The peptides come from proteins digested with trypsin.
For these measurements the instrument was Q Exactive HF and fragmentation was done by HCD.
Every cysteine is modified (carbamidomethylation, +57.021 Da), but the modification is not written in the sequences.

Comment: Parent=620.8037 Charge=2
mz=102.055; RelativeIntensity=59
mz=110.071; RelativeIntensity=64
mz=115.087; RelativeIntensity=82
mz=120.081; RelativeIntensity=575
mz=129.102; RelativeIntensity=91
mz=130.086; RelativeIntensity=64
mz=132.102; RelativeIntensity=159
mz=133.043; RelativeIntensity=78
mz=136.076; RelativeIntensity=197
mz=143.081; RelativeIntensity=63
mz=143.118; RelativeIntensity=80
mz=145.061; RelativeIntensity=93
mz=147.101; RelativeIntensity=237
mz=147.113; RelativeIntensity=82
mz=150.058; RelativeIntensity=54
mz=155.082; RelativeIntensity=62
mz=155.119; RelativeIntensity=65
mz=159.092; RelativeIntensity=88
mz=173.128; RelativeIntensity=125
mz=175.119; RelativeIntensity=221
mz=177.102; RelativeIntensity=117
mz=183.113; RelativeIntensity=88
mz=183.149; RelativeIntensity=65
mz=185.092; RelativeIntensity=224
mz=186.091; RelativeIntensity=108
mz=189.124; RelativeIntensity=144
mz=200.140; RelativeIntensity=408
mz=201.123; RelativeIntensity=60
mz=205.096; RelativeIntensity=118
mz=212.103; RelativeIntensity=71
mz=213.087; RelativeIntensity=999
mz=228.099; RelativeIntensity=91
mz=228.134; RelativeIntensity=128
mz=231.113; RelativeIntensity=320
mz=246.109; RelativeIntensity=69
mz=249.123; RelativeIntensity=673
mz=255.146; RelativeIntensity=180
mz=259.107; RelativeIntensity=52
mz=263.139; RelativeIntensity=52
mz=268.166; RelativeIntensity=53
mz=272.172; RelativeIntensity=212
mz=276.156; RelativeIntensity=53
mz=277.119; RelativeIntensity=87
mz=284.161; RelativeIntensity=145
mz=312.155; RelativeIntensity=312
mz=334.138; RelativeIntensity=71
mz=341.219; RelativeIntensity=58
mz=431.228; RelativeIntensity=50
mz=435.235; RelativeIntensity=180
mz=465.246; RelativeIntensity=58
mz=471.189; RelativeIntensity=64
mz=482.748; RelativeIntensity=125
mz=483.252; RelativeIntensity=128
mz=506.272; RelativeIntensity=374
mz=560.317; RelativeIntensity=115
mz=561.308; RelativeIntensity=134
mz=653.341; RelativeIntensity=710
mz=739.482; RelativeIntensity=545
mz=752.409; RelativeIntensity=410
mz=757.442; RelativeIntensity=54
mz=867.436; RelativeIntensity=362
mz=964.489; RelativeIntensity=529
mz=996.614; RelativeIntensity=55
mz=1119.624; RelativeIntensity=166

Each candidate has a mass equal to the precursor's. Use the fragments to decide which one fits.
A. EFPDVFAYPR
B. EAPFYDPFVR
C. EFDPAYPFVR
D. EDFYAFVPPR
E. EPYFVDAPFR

A, namely EFPDVFAYPR. Counting the matched b and y ions gives 10 for A, 1 for B, 5 for C, 2 for D and 1 for E.

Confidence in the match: 0.99
What each peak is:
| m/z | ion |
|---|---|
| 102.055 | a1 |
| 120.081 | imm. F |
| 136.076 | imm. Y |
| 175.119 | y1 |
| 185.092 | PD-CO internal |
| 213.087 | PD internal |
| 249.123 | a2 |
| 255.146 | y2-NH3 |
| 259.107 | b2-H2O |
| 272.172 | y2 |
| 277.119 | b2 |
| 312.155 | PDV internal |
| 435.235 | y3 |
| 471.189 | b4-H2O |
| 482.748 | y8 2+ |
| 483.252 | y8 2+ isotope |
| 506.272 | y4 |
| 653.341 | y5 |
| 752.409 | y6 |
| 867.436 | y7 |
| 964.489 | y8 |